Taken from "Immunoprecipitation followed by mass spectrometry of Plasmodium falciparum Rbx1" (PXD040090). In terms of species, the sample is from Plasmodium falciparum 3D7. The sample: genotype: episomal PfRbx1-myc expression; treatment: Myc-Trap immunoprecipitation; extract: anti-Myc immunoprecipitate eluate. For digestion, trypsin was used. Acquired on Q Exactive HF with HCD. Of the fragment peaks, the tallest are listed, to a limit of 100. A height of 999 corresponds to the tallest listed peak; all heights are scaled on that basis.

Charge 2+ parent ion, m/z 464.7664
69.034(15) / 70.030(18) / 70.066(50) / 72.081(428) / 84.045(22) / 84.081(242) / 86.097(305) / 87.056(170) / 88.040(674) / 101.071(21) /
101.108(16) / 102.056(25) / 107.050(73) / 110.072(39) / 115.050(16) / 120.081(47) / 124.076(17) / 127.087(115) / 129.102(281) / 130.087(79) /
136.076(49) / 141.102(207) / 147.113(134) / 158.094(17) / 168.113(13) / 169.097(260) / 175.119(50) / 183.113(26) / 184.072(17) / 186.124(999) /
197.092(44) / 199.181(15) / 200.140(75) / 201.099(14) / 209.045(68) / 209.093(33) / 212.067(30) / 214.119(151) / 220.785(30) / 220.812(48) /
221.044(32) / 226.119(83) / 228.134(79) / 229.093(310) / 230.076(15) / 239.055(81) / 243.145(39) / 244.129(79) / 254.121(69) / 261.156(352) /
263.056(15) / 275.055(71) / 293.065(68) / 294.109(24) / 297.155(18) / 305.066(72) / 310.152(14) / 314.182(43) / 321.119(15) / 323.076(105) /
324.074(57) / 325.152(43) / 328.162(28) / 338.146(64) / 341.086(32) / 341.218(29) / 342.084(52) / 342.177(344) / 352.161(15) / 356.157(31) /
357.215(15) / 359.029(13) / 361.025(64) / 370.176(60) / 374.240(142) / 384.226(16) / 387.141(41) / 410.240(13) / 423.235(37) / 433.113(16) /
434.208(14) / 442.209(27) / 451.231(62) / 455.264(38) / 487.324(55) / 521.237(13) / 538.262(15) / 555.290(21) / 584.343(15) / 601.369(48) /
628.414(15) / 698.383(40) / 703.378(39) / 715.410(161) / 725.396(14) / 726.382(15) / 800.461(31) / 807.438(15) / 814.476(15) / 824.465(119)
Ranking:
  NVNNLINK	99%
PTMs: none; Elemental formula: C39H69N13O13; Precursor error: +4.8 ppm; Share of listed intensity explained: 52%; Backbone bonds with an ion: 7 of 7; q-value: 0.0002; Species: Plasmodium falciparum; Measured neutral mass: 927.518 Da; Residues whose order the peaks leave open: none
Identified fragments: 72.081 = Imm-V, 84.081 = Imm-K-NH3, 86.097 = Imm-L/I, 87.056 = a1, 101.108 = Imm-K, 129.102 = y1-H2O, 130.087 = y1-NH3, 147.113 = y1, 186.124 = a2, 197.092 = b2-NH3, 214.119 = b2, 243.145 = y2-H2O, 244.129 = y2-NH3, 261.156 = y2, 310.152 = b3-H2O, 328.162 = b3, 341.218 = int NLI, 342.177 = int NNL, 357.215 = y3-NH3, 374.240 = y3, 442.209 = b4, 455.264 = int NNLI, 487.324 = y4, 538.262 = b5-NH3, 555.290 = b5, 584.343 = y5-NH3, 601.369 = y5, 698.383 = y6-NH3, 715.410 = y6, 814.476 = y7